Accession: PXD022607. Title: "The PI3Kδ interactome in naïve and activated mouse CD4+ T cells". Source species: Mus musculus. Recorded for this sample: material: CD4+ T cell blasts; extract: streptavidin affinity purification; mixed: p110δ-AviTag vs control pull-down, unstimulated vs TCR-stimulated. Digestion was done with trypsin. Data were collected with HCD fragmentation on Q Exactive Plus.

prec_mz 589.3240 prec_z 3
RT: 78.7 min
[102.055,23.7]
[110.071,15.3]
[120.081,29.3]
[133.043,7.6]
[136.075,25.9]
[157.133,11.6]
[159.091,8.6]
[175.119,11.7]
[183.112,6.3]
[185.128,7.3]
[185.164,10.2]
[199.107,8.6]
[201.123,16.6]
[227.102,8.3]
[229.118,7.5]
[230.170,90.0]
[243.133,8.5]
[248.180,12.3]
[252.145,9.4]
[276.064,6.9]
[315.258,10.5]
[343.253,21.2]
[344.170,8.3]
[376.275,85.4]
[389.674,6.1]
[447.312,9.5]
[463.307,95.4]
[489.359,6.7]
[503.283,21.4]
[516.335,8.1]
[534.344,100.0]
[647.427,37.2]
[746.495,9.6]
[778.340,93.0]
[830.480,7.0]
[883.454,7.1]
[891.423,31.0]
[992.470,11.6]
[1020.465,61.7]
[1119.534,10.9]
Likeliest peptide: (tmt)-IC(cam)C(cam)DLEVLASK(tmt) (near certain)
Mods: a TMT 6/10/11-plex tag on the N-terminus, carbamidomethylation on C2, carbamidomethylation on C3 and a TMT 6/10/11-plex tag on K11
Molecular formula: C70[13C]8H134N16[15N]2O23S2
Monoisotopic mass: 1764.9520 Da
Share of listed intensity explained: 80%
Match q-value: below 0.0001
Residues the ladder does not order: C3-D4
Annotated peaks: 376.275 is y1, 463.307 is y2, 534.344 is y3, 647.427 is y4, 746.495 is y5, 343.253 is b1, 503.283 is b2, 778.340 is b4, 891.423 is b5, 1020.465 is b6, 1119.534 is b7, 516.335 is y3-H2O, 315.258 is a1, 992.470 is a6, 157.133 is int(LA-CO), 185.128 is int(LA), 201.123 is int(DL-CO), 229.118 is int(DL), 243.133 is int(LE), 276.064 is int(C(cam)D), 102.055 is immonium E, 133.043 is immonium C(cam), 230.170 is intact tag